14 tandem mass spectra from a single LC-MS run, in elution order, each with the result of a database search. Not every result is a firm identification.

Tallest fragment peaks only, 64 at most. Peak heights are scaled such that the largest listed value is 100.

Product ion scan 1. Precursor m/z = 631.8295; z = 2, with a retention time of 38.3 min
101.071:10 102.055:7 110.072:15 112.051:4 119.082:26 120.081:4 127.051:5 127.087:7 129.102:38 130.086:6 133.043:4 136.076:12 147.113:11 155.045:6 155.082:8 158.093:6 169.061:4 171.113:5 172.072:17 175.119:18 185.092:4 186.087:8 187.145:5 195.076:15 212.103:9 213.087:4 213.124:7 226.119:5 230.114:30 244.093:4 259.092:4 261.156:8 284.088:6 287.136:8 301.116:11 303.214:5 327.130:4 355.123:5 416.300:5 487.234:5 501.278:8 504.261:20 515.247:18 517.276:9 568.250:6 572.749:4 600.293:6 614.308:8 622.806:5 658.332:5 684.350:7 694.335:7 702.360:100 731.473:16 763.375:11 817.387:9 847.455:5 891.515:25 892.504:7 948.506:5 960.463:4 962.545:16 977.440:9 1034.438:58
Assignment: GNEAC[Propionamide]STILRK (prob. 0.70)
Neutral mass: 1261.644 Da
Matched peaks:
y1+: 147.11
y2+: 303.21
y3+: 416.30
y7+: 891.52
y8+: 962.55
b2+: 172.07
b3+: 301.12
y1-H2O+: 129.10
y1-NH3+: 130.09
b2-NH3+: 155.05
b3-NH3+: 284.09
b4-NH3+: 355.12
immonium E: 102.06

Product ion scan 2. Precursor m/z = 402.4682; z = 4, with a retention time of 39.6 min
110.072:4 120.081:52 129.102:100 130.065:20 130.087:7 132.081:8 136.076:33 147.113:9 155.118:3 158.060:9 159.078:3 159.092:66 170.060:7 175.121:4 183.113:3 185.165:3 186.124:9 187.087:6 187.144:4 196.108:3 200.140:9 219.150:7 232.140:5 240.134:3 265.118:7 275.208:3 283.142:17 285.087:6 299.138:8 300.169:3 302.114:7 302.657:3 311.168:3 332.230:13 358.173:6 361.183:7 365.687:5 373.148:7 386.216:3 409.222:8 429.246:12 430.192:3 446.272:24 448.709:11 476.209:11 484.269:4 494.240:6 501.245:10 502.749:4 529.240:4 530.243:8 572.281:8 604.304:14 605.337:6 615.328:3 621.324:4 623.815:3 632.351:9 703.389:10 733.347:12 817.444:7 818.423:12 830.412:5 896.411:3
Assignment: FVIGDKEPVHAHTR via the M+1 peak (prob. 0.45)
Neutral mass: 1605.844 Da (M+1 peak)
Matched peaks:
y1+: 175.12
y4+: 484.27
y5+: 621.32
y5++: 311.17
y7+: 817.44
y7++: 409.22
y11++: 623.82
y5-NH3+: 604.30
a2+: 219.15
a3+: 332.23
immonium H: 110.07
immonium F: 120.08

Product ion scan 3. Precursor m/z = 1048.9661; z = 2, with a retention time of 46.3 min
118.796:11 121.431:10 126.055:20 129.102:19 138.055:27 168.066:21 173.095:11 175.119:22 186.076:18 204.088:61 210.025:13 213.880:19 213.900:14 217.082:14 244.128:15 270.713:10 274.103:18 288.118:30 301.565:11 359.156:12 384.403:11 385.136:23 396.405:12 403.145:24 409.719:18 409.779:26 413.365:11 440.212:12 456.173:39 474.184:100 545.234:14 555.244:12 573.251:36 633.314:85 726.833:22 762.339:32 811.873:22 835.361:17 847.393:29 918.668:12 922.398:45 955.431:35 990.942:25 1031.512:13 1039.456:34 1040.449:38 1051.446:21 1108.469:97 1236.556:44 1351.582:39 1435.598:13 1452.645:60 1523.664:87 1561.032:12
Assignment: DASEAVATDKGESSDAQQMR via the M+1 peak (prob. 0.99)
Neutral mass: 2095.918 Da (M+1 peak)
Stretches of unproven order: S14-D15, A16-M19
Matched peaks:
y1+: 175.12
y5+: 633.31
y7+: 835.36
y8+: 922.40
y9+: 1051.45
y10+: 1108.47
y11+: 1236.56
y12+: 1351.58
y13+: 1452.65
y14+: 1523.66
y14++: 762.34
y15++: 811.87
y16++: 847.39
y18++: 955.43
y19++: 990.94
b3+: 274.10
b4+: 403.15
b5+: 474.18
b6+: 573.25
y13-NH3+: 1435.60
b4-H2O+: 385.14
b5-H2O+: 456.17
b6-H2O+: 555.24
prec-H2O++: 1039.46
int. SE: 217.08
int. DK: 244.13
int. ASE: 288.12
int. ASEA: 359.16

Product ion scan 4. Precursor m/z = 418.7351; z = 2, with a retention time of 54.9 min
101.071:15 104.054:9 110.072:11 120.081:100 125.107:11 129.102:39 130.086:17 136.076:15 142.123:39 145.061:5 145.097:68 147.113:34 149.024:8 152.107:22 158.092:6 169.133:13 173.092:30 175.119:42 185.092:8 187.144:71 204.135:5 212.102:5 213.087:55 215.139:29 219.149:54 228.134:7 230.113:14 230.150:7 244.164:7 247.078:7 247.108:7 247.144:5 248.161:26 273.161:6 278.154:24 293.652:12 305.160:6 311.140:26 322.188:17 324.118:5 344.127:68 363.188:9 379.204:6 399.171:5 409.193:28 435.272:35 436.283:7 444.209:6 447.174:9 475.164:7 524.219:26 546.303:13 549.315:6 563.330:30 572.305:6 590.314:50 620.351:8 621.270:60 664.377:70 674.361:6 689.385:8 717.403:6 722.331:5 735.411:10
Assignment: TATQLFR (prob. 0.99)
Neutral mass: 835.456 Da
Stretches of unproven order: none
Matched peaks:
y1+: 175.12
y2+: 322.19
y3+: 435.27
y4+: 563.33
y5+: 664.38
y6+: 735.41
b2+: 173.09
y1-NH3+: 158.09
y2-NH3+: 305.16
y4-NH3+: 546.30
y6-H2O+: 717.40
a2+: 145.10
immonium Q: 101.07
immonium F: 120.08

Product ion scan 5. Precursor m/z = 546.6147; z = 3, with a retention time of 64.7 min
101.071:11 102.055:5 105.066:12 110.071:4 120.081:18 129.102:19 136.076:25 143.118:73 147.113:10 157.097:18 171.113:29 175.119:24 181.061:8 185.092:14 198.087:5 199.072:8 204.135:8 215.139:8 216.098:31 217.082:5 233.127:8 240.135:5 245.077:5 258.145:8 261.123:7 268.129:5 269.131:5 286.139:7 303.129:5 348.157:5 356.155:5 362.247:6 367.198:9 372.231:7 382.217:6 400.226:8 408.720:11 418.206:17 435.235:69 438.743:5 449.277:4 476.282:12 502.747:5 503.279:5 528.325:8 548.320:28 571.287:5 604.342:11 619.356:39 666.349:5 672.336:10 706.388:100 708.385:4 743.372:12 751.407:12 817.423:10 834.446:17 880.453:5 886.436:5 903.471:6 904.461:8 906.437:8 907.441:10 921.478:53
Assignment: SKGDLQQEFQTTVR via the M+1 peak (prob. 0.85)
Neutral mass: 1636.822 Da (M+1 peak)
Stretches of unproven order: S1-Q7, T11-V13
Matched peaks:
y1+: 175.12
y4+: 476.28
y5+: 604.34
y6+: 751.41
y7+: 880.45
b8+: 886.44
immonium Q: 101.07
immonium E: 102.06
immonium F: 120.08

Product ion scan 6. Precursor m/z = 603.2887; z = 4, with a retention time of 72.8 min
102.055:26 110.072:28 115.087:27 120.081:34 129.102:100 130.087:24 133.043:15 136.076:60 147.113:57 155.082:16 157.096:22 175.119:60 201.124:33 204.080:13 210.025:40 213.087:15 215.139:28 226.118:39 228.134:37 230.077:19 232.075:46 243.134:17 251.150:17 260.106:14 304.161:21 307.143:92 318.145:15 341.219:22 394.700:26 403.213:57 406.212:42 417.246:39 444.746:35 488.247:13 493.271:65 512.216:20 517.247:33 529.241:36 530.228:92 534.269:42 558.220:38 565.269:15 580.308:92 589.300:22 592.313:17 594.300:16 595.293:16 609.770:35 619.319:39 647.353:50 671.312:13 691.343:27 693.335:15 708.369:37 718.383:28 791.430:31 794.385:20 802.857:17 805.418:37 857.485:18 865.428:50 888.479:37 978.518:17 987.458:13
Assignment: AC[Carbamidomethyl]IENGAHHIDISGEPQYLER via the M+1 peak (prob. 0.90)
Neutral mass: 2409.126 Da (M+1 peak)
Stretches of unproven order: A1-C2, I3-D11, I12-E15
Matched peaks:
y1+: 175.12
y2+: 304.16
y3+: 417.25
y4+: 580.31
y5+: 708.37
y6+: 805.42
y6++: 403.21
b2+: 232.08
b11++: 609.77
b15++: 802.86
y5-NH3+: 691.34
y6-NH3++: 394.70
a2+: 204.08
immonium E: 102.06
immonium H: 110.07
immonium C(cam): 133.04
immonium Y: 136.08

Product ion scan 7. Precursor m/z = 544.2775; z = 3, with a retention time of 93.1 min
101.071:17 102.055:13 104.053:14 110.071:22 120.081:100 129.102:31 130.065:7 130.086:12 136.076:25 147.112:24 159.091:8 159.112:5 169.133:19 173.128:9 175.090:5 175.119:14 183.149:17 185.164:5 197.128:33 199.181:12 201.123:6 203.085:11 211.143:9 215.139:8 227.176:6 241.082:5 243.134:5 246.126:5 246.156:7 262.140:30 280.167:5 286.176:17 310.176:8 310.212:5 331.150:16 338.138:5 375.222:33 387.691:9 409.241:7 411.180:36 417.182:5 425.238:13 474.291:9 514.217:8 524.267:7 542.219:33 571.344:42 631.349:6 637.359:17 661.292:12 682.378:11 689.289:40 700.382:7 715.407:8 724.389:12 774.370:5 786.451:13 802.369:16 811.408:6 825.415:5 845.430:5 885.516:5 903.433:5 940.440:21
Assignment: C[Carbamidomethyl]LHMFLQEPVIDK via the M+1 peak (prob. 0.99)
Neutral mass: 1629.811 Da (M+1 peak)
Stretches of unproven order: C1-H3
Matched peaks:
y1+: 147.11
y2+: 262.14
y3+: 375.22
y4+: 474.29
y5+: 571.34
y5++: 286.18
y6+: 700.38
b3+: 411.18
b4+: 542.22
b5+: 689.29
b6+: 802.37
y1-H2O+: 129.10
y1-NH3+: 130.09
y6-H2O+: 682.38
a2+: 246.13
a5+: 661.29
int. PV-CO: 169.13
int. PV: 197.13
int. PVI: 310.21
int. PVID: 425.24
immonium Q: 101.07
immonium E: 102.06
immonium M: 104.05
immonium H: 110.07
immonium F: 120.08

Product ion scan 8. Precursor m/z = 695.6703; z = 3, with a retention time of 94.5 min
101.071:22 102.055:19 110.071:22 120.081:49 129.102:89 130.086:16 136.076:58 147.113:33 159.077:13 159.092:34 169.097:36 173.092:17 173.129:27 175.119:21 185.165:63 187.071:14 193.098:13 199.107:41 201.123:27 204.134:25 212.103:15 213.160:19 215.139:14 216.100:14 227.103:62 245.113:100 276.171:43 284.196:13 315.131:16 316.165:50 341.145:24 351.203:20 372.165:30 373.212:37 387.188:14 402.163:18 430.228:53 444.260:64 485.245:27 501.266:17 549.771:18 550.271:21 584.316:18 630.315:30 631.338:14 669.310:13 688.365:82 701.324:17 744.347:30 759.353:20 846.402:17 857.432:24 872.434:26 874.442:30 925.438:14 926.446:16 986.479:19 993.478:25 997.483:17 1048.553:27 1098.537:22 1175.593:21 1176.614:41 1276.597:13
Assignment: AYHLVC[Carbamidomethyl]LEPELEEAPEGK via the M+1 peak (prob. 0.99)
Neutral mass: 2083.989 Da (M+1 peak)
Stretches of unproven order: A1-Y2, P9-E10, P15-E16
Matched peaks:
y1+: 147.11
y2+: 204.13
y4+: 430.23
y5+: 501.27
y6+: 630.32
y7+: 759.35
y8+: 872.43
y10+: 1098.54
y10++: 549.77
y16++: 925.44
b3+: 372.17
b4+: 485.25
b5+: 584.32
b6+: 744.35
b7+: 857.43
b8+: 986.48
y1-H2O+: 129.10
y1-NH3+: 130.09
int. PELEEA: 669.31
immonium E: 102.06
immonium H: 110.07
immonium Y: 136.08
y10++ 13C: 550.27

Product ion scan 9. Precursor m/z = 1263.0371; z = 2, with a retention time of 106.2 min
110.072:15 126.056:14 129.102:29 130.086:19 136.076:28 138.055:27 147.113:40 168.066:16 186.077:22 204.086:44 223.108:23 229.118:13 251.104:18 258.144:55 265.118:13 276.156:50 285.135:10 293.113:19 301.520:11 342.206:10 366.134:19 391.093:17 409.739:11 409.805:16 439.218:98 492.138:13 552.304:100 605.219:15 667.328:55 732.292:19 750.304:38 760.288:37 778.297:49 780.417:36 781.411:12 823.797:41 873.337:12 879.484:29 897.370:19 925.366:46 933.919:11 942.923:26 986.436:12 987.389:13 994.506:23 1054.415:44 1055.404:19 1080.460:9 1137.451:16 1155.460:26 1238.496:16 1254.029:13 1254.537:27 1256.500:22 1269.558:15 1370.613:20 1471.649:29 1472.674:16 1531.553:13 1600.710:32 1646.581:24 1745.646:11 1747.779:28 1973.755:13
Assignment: unassigned
Neutral mass: 2524.060 Da

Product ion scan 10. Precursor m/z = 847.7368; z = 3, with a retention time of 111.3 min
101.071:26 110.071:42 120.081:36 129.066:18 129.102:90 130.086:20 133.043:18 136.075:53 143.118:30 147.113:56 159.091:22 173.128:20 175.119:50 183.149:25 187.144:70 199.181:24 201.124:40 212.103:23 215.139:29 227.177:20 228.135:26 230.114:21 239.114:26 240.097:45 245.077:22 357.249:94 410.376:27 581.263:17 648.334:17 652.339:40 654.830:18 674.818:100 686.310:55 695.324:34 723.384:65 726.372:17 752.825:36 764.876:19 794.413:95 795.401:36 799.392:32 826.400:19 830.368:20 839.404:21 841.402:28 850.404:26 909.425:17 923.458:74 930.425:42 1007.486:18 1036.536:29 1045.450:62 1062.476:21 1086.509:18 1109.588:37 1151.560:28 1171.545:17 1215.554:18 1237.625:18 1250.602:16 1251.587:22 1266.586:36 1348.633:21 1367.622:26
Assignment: GERLDDLMDKTDDLEAASATFAR via the M+1 peak (prob. 0.99)
Neutral mass: 2540.189 Da (M+1 peak)
Stretches of unproven order: G1-D6, S18-A22
Matched peaks:
y1+: 175.12
y6+: 652.34
y7+: 723.38
y8+: 794.41
y9+: 923.46
y10+: 1036.54
y11+: 1151.56
y12+: 1266.59
y13+: 1367.62
b6+: 686.31
b7+: 799.39
b8+: 930.43
b9+: 1045.45
b12++: 695.32
b13++: 752.83
b16++: 909.43
prec-H2O+++: 841.40
int. AAS-H2O: 212.10
int. AAS: 230.11
immonium F: 120.08

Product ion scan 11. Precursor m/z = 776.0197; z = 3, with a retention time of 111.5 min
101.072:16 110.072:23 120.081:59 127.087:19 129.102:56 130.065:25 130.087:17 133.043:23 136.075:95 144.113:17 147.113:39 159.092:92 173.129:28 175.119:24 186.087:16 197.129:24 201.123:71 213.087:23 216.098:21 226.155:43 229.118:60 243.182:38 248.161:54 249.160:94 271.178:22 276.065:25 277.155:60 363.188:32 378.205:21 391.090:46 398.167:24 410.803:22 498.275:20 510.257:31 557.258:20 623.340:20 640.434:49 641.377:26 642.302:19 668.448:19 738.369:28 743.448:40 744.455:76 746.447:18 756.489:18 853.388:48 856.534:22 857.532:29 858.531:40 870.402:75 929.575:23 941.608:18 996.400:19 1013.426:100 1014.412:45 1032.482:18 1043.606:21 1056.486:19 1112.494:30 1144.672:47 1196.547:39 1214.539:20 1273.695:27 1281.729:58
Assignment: VEVFHN[Deamidated]GVWGSVC[Carbamidomethyl]DDLFDTK via the M+1 peak (prob. 0.90)
Neutral mass: 2325.037 Da (M+1 peak)
Stretches of unproven order: V1-E2, V3-S11
Matched peaks:
y1+: 147.11
y2+: 248.16
y3+: 363.19
y4+: 510.26
y5+: 623.34
y6+: 738.37
y7+: 853.39
y8+: 1013.43
y9+: 1112.49
b2+: 229.12
y1-H2O+: 129.10
y1-NH3+: 130.09
y8-NH3+: 996.40
b11-NH3+: 1196.55
a2+: 201.12
int. C[Carbamidomethyl]DD: 391.09
immonium H: 110.07
immonium F: 120.08
immonium C(cam): 133.04
immonium W: 159.09

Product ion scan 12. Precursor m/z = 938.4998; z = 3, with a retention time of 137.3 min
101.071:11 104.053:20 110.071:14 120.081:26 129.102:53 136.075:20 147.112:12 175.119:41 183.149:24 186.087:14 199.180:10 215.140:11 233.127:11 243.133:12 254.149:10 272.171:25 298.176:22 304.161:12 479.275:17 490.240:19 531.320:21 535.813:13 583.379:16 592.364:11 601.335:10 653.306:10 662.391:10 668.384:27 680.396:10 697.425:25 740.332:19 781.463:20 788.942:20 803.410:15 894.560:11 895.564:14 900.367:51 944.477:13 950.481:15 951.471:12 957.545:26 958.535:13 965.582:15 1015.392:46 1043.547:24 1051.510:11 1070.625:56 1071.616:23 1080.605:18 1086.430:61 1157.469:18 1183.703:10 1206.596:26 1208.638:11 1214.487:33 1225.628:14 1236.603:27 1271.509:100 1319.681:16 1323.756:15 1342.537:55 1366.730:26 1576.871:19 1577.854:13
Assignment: KVAMEMLFTGQPISAQDALLHGLVSR via the M+1 peak (prob. 0.90)
Neutral mass: 2812.478 Da (M+1 peak)
Stretches of unproven order: K1-L7, G10-Q11, P12-I13, S14-Q16, G22-S25
Matched peaks:
y1+: 175.12
y5+: 531.32
y6+: 668.38
y7+: 781.46
y8+: 894.56
y9+: 965.58
y10+: 1080.61
y13+: 1366.73
y15+: 1576.87
y15++: 788.94
b7+: 803.41
b8+: 950.48
b9+: 1051.51
b11+: 1236.60
b25++: 1319.68
b18-NH3++: 951.47
int. PIS: 298.18
immonium Q: 101.07
immonium M: 104.05
immonium H: 110.07
immonium F: 120.08
y8+ 13C: 895.56

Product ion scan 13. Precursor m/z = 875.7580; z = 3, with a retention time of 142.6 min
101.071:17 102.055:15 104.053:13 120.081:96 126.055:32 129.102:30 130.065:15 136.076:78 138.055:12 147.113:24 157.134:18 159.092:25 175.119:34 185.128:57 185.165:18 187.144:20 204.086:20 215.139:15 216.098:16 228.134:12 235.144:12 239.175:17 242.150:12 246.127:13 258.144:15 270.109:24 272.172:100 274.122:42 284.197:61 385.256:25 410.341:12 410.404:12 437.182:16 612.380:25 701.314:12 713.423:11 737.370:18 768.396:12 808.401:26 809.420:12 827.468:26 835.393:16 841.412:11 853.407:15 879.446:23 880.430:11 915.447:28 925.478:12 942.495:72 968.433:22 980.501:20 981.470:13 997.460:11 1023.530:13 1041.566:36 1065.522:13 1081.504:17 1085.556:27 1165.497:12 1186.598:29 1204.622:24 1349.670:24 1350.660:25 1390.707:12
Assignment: ALVIGGETC[Carbamidomethyl]M[Oxidation]WGEYVDNTNLIPR via the M+1 peak (prob. 0.90); else ALVIGGETC[Carbamidomethyl]MW[Oxidation]GEYVDNTNLIPR via the M+1 peak (prob. 0.05)
Positional isomers that this scan does not fully resolve.
Neutral mass: 2624.252 Da (M+1 peak)
Stretches of unproven order: A1-L2, I4-W11, G12-E13, N19-L20
Matched peaks for the first candidate:
y1+: 175.12
y2+: 272.17
y3+: 385.26
y5+: 612.38
y6+: 713.42
y7+: 827.47
y8+: 942.50
y9+: 1041.57
y10+: 1204.62
y12+: 1390.71
b2+: 185.13
b3+: 284.20
y8-NH3+: 925.48
y10-H2O+: 1186.60
y14-H2O++: 853.41
a2+: 157.13
int. NT: 216.10
int. NL: 228.13
immonium E: 102.06
immonium M: 104.05
immonium Y: 136.08
immonium W: 159.09

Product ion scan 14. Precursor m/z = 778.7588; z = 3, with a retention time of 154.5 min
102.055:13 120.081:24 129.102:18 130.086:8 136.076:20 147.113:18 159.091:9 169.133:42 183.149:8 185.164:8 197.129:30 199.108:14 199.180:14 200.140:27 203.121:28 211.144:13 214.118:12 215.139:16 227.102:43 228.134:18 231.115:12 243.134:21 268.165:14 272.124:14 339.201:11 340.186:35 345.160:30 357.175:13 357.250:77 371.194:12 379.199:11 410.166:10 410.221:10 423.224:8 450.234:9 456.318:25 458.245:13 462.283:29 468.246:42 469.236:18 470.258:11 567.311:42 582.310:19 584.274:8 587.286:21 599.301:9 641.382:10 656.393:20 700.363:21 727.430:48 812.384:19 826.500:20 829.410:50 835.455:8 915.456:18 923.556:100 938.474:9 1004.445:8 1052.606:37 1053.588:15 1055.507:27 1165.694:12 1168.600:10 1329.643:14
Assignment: MVNIELEPEIIEPVAAEVPLK via the M+1 peak (prob. 0.99)
Neutral mass: 2333.255 Da (M+1 peak)
Stretches of unproven order: M1-V2, P8-E9, A16-E17, P19-L20
Matched peaks:
y1+: 147.11
y3+: 357.25
y4+: 456.32
y6+: 656.39
y7+: 727.43
y8+: 826.50
y9+: 923.56
y9++: 462.28
y10+: 1052.61
y11+: 1165.69
b2+: 231.12
b3+: 345.16
b4+: 458.25
b5+: 587.29
b6+: 700.36
b7+: 829.41
b9+: 1055.51
b10+: 1168.60
y1-H2O+: 129.10
y1-NH3+: 130.09
b7-NH3+: 812.38
a2+: 203.12
int. PV-CO: 169.13
int. PL-CO: 183.15
int. PV: 197.13
int. EP-CO: 199.11
int. NI-CO: 200.14
int. PL: 211.14
int. VN: 214.12
int. IE-CO: 215.14
int. EP: 227.10
int. NI: 228.13
int. IE: 243.13
int. PVA: 268.17
int. AAE: 272.12
int. PVAA: 339.20
int. LEP: 340.19
int. NIE: 357.18
int. VAAE: 371.19
int. PVAAE: 468.25
int. NIEL: 470.26
int. PVAAEV: 567.31
int. PEIIE: 582.31
immonium E: 102.06

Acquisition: Source organism: Dreissena rostriformis bugensis. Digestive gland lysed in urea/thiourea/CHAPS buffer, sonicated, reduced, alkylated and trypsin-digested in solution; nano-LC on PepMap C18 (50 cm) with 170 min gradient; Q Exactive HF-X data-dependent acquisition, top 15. The digest was prepared with trypsin. Measured on Q Exactive HF-X.